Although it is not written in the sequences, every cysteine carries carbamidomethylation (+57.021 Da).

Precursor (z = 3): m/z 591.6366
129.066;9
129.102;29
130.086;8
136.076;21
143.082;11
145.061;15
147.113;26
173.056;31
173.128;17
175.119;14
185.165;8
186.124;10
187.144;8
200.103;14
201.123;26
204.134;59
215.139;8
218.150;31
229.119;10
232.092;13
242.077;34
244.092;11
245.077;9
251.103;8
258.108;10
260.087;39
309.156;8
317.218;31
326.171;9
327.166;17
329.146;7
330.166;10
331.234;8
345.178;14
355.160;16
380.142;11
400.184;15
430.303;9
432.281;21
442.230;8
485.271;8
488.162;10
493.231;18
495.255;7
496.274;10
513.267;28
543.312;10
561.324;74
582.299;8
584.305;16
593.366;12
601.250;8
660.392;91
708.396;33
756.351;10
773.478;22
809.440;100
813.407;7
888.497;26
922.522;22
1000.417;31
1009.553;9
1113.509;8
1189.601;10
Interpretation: AAGAELAGDEDLVETIAK
Estimated confidence: firm
Close rivals: nothing close
Modified residues: none
Molecular formula: C75H125N19O30
Error: +2.3 ppm
Bond coverage: 14 of 17
Observed mass: 1771.888 Da
Order taken from the database: A4-E5, G8-D9
Peak annotations: 660.39: y6; 561.32: y5; 218.15: y2; 1000.42: b11; 129.10: y1-H2O; 513.27: b6; 147.11: y1; 201.12: y2-NH3; 888.50: y8; 773.48: y7; 432.28: y4; 584.31: b7; 400.18: b5; 200.10: b3; 244.09: internal AGD; 143.08: b2; 543.31: y5-H2O; 258.11: internal GAE; 1189.60: y11; 756.35: b9; 330.17: internal VET; 130.09: y1-NH3; 331.23: y3; 485.27: a6; 1113.51: b12; 495.26: b6-H2O; 329.15: internal AGAE

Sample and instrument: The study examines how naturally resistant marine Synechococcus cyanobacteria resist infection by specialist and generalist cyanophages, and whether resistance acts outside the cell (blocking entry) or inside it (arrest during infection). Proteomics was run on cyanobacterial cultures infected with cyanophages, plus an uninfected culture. Experimental condition: organism: Synechococcus; treatment: cyanophage infection. enzyme=trypsin. Mass spectrometer Q Exactive, fragmentation HCD.